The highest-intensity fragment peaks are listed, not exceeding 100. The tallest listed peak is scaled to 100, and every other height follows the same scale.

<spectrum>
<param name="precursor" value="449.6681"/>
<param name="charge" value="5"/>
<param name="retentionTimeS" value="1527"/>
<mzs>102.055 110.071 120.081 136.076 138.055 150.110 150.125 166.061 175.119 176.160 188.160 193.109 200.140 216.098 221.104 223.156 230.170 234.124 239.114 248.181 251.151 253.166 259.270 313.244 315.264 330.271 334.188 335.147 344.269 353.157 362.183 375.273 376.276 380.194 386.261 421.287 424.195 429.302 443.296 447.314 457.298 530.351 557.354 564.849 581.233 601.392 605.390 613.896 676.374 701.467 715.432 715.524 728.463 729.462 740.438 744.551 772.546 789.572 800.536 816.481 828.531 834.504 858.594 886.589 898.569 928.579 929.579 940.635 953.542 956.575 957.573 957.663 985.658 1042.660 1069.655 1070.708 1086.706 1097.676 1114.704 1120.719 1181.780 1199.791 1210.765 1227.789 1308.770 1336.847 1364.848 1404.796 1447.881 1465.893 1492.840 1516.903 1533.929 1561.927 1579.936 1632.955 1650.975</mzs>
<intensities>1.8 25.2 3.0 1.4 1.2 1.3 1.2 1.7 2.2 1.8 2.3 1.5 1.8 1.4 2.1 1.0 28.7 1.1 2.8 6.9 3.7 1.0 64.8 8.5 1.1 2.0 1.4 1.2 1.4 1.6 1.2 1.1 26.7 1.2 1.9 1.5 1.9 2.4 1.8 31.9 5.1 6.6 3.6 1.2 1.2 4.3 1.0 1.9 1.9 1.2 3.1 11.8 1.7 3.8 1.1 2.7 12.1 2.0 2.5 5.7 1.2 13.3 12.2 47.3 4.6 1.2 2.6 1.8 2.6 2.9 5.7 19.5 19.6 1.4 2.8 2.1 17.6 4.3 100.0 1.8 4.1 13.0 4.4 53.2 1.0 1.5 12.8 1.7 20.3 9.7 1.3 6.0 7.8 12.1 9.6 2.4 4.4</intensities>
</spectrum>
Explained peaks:
- 1114.704: b6
- 1227.789: b7
- 886.589: b4
- 447.314: y2
- 230.170: tag ion
- 376.276: y1
- 110.071: immonium H
- 1447.881: b9-H2O
- 985.658: b5
- 957.663: a5
- 1086.706: a6
- 1199.791: a7
- 1364.848: b8
- 858.594: a4
- 772.546: b3
- 1561.927: b10-H2O
- 715.524: b2
- 1465.893: b9
- 1579.936: b10
- 530.351: y3-CH4SO
- 816.481: y6-CH4SO
- 1650.975: b11
- 1210.765: b7-NH3
- 601.392: y4-CH4SO
- 1097.676: b6-NH3
- 251.151: IH internal
- 715.432: y5-CH4SO
- 239.114: HT internal
- 744.551: a3
- 953.542: y7-CH4SO
- 1632.955: b11-H2O
- 429.302: y2-H2O
- 221.104: HT-H2O internal
- 330.271: a1
- 424.195: HTNA internal
- 102.055: immonium E
- 353.157: HTN internal
- 1336.847: a8
- 216.098: TN internal
- 362.183: EIH-H2O internal
- 380.194: EIH internal
- 335.147: HTN-H2O internal
- 605.390: b7-H2O²⁺
- 223.156: IH-CO internal
Call: K(tmt)K(tmt)GNVEIHTNAM(ox)AK(tmt) (more likely than not); alternatively (tmt)-KK(tmt)GNVEIHTNAM(ox)AK(tmt) (less likely)
The fragments leave the site open.

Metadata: The sample originates from Bacillus subtilis PY79. Sample conditions: strain: PY79; material: mature spores; extract: high pH reversed-phase peptide fraction; fraction: 5. Cleaved with trypsin. The spectra were recorded on Orbitrap Fusion.